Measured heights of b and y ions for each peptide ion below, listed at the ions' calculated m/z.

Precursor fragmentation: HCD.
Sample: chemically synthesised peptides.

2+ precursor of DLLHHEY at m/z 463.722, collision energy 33
182.081 26 y1
229.118 41 b2
308.664 4 b5^2
311.124 3 y2
342.202 2 b3
349.666 25 y5^2
373.185 9 b6^2
406.208 12 y6^2
448.183 100 y3
479.261 22 b4
585.242 54 y4
616.320 20 b5
698.326 38 y5
745.363 8 b6
811.410 1 y6

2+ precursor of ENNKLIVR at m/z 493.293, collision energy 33
175.119 51 y1
244.093 10 b2
274.187 32 y2
314.729 4 y5^2
358.136 3 b3
371.750 10 y6^2
387.271 78 y3
428.772 14 y7^2
500.355 100 y4
599.315 4 b5
628.450 33 y5
712.399 2 b6
742.493 29 y6
856.536 3 y7

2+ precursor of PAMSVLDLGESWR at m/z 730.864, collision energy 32
169.097 72 b2
175.119 9 y1
300.138 28 b3
361.198 3 y2
387.170 21 b4
448.230 13 y3
486.238 9 b5
577.273 4 y4
599.322 4 b6
634.294 30 y5
714.349 9 b7
747.378 54 y6
862.405 60 y7
975.489 100 y8
1074.558 34 y9
1161.590 64 y10
1292.630 49 y11
1363.667 27 y12

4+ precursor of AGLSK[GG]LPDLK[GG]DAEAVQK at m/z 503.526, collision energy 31
129.066 9 b2
147.113 16 y1
187.624 1 y3^2
242.150 10 b3
275.171 18 y2
286.164 1 b5^2
329.182 5 b4
342.706 2 b6^2
374.240 13 y3
445.277 27 y4
501.764 10 y8^2
558.306 13 y9^2
571.320 25 b5
574.320 19 y5
590.651 3 y14^3
615.820 5 y10^2
645.357 16 y6
647.353 2 y16^3
664.346 100 y11^2
684.404 18 b6
720.888 8 y12^2
760.384 29 y7
885.473 2 y14^2
1002.521 7 y8
1115.605 3 y9
1230.632 2 y10
1327.685 3 y11

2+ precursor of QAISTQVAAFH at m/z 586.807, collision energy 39
156.077 100 y1
200.103 26 b2
303.145 39 y2
313.187 10 b3
374.182 18 y3
400.219 3 b4
445.219 23 y4
487.259 5 y9^2
544.288 10 y5
672.346 2 y6
773.394 4 y7
860.426 5 y8
973.510 2 y9

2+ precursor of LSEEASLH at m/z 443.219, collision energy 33
156.077 100 y1
201.123 19 b2
269.161 27 y2
330.166 1 b3
356.193 24 y3
427.230 29 y4
530.246 1 b5
556.273 20 y5
617.278 2 b6
685.315 25 y6
772.347 50 y7

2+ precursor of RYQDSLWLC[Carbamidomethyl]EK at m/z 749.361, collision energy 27
147.113 40 y1
276.155 38 y2
320.172 2 b2
436.186 100 y3
448.230 3 b3
475.230 17 b7^2
531.772 15 b8^2
549.270 50 y4
563.257 80 b4
650.289 8 b5
735.349 38 y5
763.373 60 b6
848.433 2 y6
935.466 65 y7
949.453 93 b7
1050.492 3 y8
1062.537 98 b8
1222.567 38 b9
1341.614 4 y10
1351.610 43 b10